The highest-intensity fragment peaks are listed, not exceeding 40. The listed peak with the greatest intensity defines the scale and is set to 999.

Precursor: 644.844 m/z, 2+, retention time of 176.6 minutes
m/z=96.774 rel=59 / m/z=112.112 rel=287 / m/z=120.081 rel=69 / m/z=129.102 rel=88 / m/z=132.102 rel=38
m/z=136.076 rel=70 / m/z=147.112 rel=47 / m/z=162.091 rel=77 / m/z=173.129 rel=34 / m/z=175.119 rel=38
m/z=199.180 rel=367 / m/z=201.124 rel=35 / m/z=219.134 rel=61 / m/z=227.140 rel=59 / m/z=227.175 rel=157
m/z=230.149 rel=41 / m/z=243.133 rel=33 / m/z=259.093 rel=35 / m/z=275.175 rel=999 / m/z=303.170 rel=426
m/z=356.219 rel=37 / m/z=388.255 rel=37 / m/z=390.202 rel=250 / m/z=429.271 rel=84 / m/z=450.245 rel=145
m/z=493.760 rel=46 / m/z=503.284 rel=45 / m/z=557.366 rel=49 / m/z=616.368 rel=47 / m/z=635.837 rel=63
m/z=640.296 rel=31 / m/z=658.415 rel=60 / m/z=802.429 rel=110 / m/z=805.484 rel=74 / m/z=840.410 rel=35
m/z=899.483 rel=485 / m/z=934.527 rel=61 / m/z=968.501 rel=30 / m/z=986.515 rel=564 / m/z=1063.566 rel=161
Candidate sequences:
#1 [+26.0157]-YLSPGELDQIK | leaning
Ion assignments:
a2+ 275.175
y9+ 986.515
y8+ 899.483
b2+ 303.170
b3+ 390.202
y8++ 450.245
y7+ 802.429
y1-H2O+ 129.102
a1+ 162.091
imm Y 136.076
precursor-H2O++ 635.837
y1+ 147.112
y5+ 616.368
y9++ 493.760
y4+ 503.284
y3+ 388.255
int. LS 201.124
int. LS-CO 173.129
int. EL 243.133
int. PGELDQ 640.296
y9-H2O+ 968.501

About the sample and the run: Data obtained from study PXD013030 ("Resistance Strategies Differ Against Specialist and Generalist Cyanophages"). Sample conditions: organism: Synechococcus; treatment: cyanophage infection. Protein digestion was performed with trypsin. The instrument in this experiment was Q Exactive; ions were fragmented by HCD.